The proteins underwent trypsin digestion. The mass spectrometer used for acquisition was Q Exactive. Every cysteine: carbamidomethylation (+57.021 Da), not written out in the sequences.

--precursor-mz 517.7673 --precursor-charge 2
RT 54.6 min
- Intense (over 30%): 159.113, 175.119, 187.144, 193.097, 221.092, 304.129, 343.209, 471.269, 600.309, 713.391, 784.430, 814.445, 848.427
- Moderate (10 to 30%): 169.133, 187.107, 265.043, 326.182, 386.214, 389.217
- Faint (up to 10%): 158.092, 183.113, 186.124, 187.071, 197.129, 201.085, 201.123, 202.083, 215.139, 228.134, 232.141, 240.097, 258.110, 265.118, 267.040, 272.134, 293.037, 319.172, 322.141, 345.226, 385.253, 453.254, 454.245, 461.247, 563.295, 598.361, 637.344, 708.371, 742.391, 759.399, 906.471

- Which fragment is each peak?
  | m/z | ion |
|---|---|
| 175.119 | y1 |
| 343.209 | y3 |
| 471.269 | y4 |
| 600.309 | y5 |
| 713.391 | y6 |
| 814.445 | y7 |
| 221.092 | b2 |
| 322.141 | b3 |
| 158.092 | y1-NH3 |
| 326.182 | y3-NH3 |
| 453.254 | y4-H2O |
| 454.245 | y4-NH3 |
| 304.129 | b3-H2O |
| 193.097 | a2 |
| 187.144 | internal TI-CO |
| 197.129 | internal TI-H2O |
| 215.139 | internal TI |
| 240.097 | internal EQ-H2O |
| 258.110 | internal EQ |
| 265.118 | internal YT |

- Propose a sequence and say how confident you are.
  {"GYTIEQPAR": "99%"}

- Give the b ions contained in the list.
  b2 and b3.

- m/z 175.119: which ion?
  For m/z 175.119, the assignment is y1: the last residue (R), charge 1+.

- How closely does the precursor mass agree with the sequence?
  We calculate m/z 517.7669, so the error is +0.8 ppm.

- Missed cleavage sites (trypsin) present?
  The peptide contains none.